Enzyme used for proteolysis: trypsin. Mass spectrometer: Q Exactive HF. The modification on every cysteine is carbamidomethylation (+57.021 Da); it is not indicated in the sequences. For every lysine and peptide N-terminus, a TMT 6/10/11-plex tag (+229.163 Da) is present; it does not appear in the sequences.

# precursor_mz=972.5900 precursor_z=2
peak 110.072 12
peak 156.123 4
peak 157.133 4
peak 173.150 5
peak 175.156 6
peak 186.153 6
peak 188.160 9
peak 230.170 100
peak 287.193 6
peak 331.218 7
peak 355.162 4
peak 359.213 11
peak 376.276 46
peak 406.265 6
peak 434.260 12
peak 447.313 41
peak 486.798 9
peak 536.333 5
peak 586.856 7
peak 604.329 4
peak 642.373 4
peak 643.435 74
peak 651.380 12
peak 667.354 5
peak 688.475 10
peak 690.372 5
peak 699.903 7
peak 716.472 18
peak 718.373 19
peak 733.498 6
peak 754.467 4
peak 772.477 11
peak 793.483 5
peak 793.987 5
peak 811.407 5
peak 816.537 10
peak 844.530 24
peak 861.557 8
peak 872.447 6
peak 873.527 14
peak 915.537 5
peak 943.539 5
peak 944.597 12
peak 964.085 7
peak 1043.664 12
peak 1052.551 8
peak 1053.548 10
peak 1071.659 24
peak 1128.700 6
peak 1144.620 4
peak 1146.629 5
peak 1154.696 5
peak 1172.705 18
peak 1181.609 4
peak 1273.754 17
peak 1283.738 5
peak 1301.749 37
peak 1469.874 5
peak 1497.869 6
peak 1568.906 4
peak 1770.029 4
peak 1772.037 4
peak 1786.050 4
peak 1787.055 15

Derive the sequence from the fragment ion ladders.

The precursor at m/z 972.5900 with charge 2+ has a neutral mass of 1943.165 Da.

y series, C-terminal residue first, counted from water plus a proton (19.018):
y1 376.276: +357.258 = K(+229.16)
y2 447.313: +71.037 = A
y4 643.435: +196.122 = maybe P + V; order not shown
y5 772.477: +129.042 = E
y6 873.527: +101.050 = T
Last y -> MH+ (whole peptide): 1070.65 = a gap of unknown composition

b series, N-terminal end first, starting from the mass of a proton (1.007):
b1 359.213: +358.206 = E with the terminal +229.16
b2 716.472: +357.259 = K(+229.16)
b3 844.530: +128.058 = Q
b5 1071.659: +227.129 = maybe A + R, or L/I + N, or Q + V; order not shown
b6 1172.705: +101.046 = T
b7 1301.749: +129.044 = E
b9 1497.869: +196.120 = maybe P + V; order not shown
b10 1568.906: +71.037 = A
Spacing between the final b ion and MH+ minus water: 357.26 = K(+229.16)

These steps get as far as EKQ[gap 227.129]TE[gap 196.120]AK, leaving the gaps open.

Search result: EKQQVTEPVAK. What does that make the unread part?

The gap of 227.129 is QV, calculated 227.127.
The gap of 196.120 is PV, calculated 196.121.
Total: 1943.166 Da calculated, 1943.165 Da from the precursor.

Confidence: 0.99
Matched peaks:
376.276,y1+
447.313,y2+
643.435,y4+
772.477,y5+
873.527,y6+
486.798,y7++
793.483,y10++
359.213,b1+
716.472,b2+
844.530,b3+
1071.659,b5+
536.333,b5++
1172.705,b6+
586.856,b6++
1301.749,b7+
651.380,b7++
699.903,b8++
1497.869,b9+
1568.906,b10+
754.467,y5-H2O+
1154.696,b6-H2O+
1283.738,b7-H2O+
642.373,b7-H2O++
331.218,a1+
688.475,a2+
816.537,a3+
1043.664,a5+
1273.754,a7+
1469.874,a9+
964.085,parent-NH3++
230.170,whole tag
793.987,y10++ isotope